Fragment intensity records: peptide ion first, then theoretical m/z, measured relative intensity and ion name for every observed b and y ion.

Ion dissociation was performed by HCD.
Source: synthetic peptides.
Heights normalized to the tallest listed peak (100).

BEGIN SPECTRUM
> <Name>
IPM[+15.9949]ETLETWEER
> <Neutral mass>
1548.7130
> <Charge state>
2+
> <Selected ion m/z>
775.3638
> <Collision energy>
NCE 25
# m/z, Intensity %, ion
175.119, 1.9, y1
211.144, 3.8, b2
304.162, 4.5, y2
358.180, 1.3, b3
433.204, 1.9, y3
487.222, 2.3, b4
588.270, 2.8, b5
619.283, 3.1, y4
670.295, 5.6, y10 2+
701.354, 1.3, b6
718.822, 100.0, y11 2+
720.331, 6.5, y5
830.396, 1.8, b7
849.374, 6.9, y6
931.444, 0.6, b8
962.458, 5.7, y7
1063.505, 6.2, y8
1117.523, 0.3, b9
1192.548, 6.4, y9
1246.566, 0.9, b10
1339.583, 5.7, y10
1375.609, 0.4, b11
1436.636, 0.9, y11
END SPECTRUM

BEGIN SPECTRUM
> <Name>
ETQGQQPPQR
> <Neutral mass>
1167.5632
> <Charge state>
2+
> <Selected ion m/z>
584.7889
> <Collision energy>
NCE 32
# m/z, Intensity %, ion
175.119, 6.8, y1
303.178, 3.9, y2
400.230, 10.5, y3
469.744, 3.0, y8 2+
497.283, 100.0, y4
625.342, 27.7, y5
753.400, 8.9, y6
810.422, 46.8, y7
938.480, 8.3, y8
END SPECTRUM

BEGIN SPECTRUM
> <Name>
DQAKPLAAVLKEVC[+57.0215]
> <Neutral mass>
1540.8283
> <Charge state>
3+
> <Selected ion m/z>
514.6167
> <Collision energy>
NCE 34
# m/z, Intensity %, ion
179.048, 100.0, y1
244.093, 58.7, b2
268.131, 1.6, y4 2+
270.642, 0.7, b5 2+
278.117, 21.9, y2
315.130, 26.7, b3
324.673, 6.6, y5 2+
327.184, 2.3, b6 2+
362.703, 8.9, b7 2+
374.207, 4.8, y6 2+
398.222, 7.5, b8 2+
407.159, 7.3, y3
443.225, 5.9, b4
447.756, 1.3, b9 2+
504.298, 0.5, b10 2+
535.254, 68.7, y4
540.278, 6.0, b5
550.313, 10.0, y10 2+
614.360, 3.6, y11 2+
632.867, 8.8, b12 2+
648.339, 96.0, y5
649.879, 2.6, y12 2+
653.362, 17.0, b6
682.401, 2.2, b13 2+
724.399, 33.1, b7
747.407, 22.7, y6
795.436, 43.0, b8
818.444, 14.2, y7
889.481, 6.5, y8
894.504, 9.7, b9
1002.565, 1.3, y9
1007.588, 4.1, b10
1099.618, 4.5, y10
END SPECTRUM

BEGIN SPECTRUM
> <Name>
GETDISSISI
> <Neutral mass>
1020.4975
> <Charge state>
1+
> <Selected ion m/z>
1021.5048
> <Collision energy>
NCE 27
# m/z, Intensity %, ion
187.071, 18.7, b2
219.134, 18.1, y2
288.119, 9.5, b3
332.218, 5.6, y3
403.146, 60.0, b4
506.282, 11.7, y5
516.230, 100.0, b5
603.262, 52.0, b6
619.366, 4.9, y6
690.294, 70.2, b7
803.378, 38.6, b8
890.410, 19.0, b9
END SPECTRUM

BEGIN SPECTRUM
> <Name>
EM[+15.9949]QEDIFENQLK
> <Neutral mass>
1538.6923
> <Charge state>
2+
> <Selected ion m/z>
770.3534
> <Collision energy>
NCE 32
# m/z, Intensity %, ion
147.113, 23.0, y1
260.197, 24.4, y2
277.085, 31.6, b2
388.255, 13.3, y3
405.144, 8.5, b3
502.298, 46.6, y4
534.186, 2.8, b4
631.341, 43.9, y5
649.213, 3.4, b5
778.409, 100.0, y6
891.493, 30.0, y7
909.366, 1.4, b7
1006.520, 47.0, y8
1135.563, 24.8, y9
1263.622, 18.0, y10
END SPECTRUM

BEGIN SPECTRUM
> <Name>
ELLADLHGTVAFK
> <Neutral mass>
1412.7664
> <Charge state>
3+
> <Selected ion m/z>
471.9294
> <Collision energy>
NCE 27
# m/z, Intensity %, ion
147.113, 6.7, y1
243.134, 6.8, b2
294.181, 4.8, y2
365.218, 1.6, y3
380.211, 18.0, y7 2+
427.255, 11.5, b4
436.753, 18.5, y8 2+
494.267, 38.3, y9 2+
529.785, 100.0, y10 2+
565.334, 1.6, y5
586.327, 60.7, y11 2+
622.356, 15.3, y6
642.869, 1.7, y12 2+
759.415, 8.4, y7
872.499, 2.0, y8
END SPECTRUM

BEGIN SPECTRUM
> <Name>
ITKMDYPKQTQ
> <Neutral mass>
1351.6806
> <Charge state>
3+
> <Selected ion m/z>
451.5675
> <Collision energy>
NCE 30
# m/z, Intensity %, ion
147.076, 80.3, y1
215.139, 31.9, b2
248.124, 25.9, y2
295.154, 11.0, b5 2+
301.169, 38.1, y5 2+
343.234, 7.8, b3
376.183, 11.9, y3
376.686, 3.8, b6 2+
382.701, 1.9, y6 2+
425.212, 4.5, b7 2+
440.214, 5.3, y7 2+
474.274, 11.6, b4
489.260, 4.0, b8 2+
504.278, 25.4, y4
553.289, 15.1, b9 2+
569.782, 14.5, y9 2+
589.301, 56.5, b5
601.330, 100.0, y5
603.813, 21.5, b10 2+
620.306, 35.5, y10 2+
752.365, 36.2, b6
764.394, 16.8, y6
849.417, 5.0, b7
879.421, 7.9, y7
977.512, 7.9, b8
1010.461, 17.1, y8
END SPECTRUM

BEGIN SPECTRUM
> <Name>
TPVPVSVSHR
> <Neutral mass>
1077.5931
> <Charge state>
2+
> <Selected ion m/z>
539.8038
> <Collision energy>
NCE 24
# m/z, Intensity %, ion
175.119, 1.8, y1
199.108, 15.9, b2
298.176, 48.2, b3
312.178, 0.6, y2
342.693, 0.3, y6 2+
391.219, 39.6, y7 2+
395.229, 1.5, b4
399.210, 2.5, y3
440.754, 32.7, y8 2+
489.280, 9.2, y9 2+
494.297, 2.0, b5
498.278, 1.5, y4
581.329, 0.7, b6
585.310, 6.2, y5
680.398, 0.5, b7
684.379, 4.2, y6
767.430, 0.3, b8
781.432, 100.0, y7
880.500, 8.7, y8
904.489, 1.0, b9
977.553, 0.4, y9
END SPECTRUM